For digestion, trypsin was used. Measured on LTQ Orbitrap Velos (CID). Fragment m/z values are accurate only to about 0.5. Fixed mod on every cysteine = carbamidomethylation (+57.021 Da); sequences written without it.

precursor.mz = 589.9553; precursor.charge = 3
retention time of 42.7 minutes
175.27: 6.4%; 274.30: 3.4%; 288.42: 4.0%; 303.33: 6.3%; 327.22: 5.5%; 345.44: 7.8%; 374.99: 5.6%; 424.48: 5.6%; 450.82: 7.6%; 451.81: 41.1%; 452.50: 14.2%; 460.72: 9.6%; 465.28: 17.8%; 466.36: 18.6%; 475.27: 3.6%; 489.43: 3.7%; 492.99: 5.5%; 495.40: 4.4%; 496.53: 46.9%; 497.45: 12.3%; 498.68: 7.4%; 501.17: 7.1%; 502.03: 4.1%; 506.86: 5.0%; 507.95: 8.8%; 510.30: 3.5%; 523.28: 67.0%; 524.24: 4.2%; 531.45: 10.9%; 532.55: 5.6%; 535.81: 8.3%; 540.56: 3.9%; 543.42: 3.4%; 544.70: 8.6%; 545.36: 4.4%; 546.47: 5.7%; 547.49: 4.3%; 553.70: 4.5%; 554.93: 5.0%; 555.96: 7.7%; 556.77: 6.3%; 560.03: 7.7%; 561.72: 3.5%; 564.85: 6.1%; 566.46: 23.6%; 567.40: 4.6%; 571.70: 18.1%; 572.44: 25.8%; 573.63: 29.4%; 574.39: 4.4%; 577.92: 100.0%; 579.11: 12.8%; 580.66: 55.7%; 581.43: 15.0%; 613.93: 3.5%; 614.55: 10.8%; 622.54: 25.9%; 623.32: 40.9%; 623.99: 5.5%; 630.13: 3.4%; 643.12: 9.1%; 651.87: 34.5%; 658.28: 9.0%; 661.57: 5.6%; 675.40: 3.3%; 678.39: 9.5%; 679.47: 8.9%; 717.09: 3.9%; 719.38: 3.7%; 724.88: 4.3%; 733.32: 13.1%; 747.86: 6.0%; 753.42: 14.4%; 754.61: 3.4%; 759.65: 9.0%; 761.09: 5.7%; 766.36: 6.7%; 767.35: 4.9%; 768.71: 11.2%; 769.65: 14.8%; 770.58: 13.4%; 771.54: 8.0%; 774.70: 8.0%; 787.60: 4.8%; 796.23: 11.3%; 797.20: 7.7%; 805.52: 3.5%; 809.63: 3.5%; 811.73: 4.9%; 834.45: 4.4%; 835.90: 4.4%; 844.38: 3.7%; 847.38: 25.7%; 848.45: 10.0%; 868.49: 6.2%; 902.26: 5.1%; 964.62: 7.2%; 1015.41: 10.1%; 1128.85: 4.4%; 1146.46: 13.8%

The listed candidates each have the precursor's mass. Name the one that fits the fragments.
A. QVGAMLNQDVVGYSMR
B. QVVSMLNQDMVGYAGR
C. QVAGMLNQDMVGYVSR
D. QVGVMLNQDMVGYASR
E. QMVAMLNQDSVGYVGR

It is B, QVVSMLNQDMVGYAGR. The b and y ions that match come to 4 for A, 15 for B, 5 for C, 5 for D and 4 for E.

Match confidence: 99%
Peak identities: 175.27 = y1, 303.33 = y3, 466.36 = y4, 523.28 = y5, 622.54 = y6, 753.42 = y7, 868.49 = y8, 555.96 = y10++, 327.22 = b3, 545.36 = b5, 658.28 = b6, 1015.41 = b9, 1146.46 = b10, 573.63 = b10++, 623.32 = b11++, 651.87 = b12++, 733.32 = b13++, 768.71 = b14++, 614.55 = b11-H2O++, 643.12 = b12-H2O++, 524.24 = y5 iso1, 754.61 = y7 iso1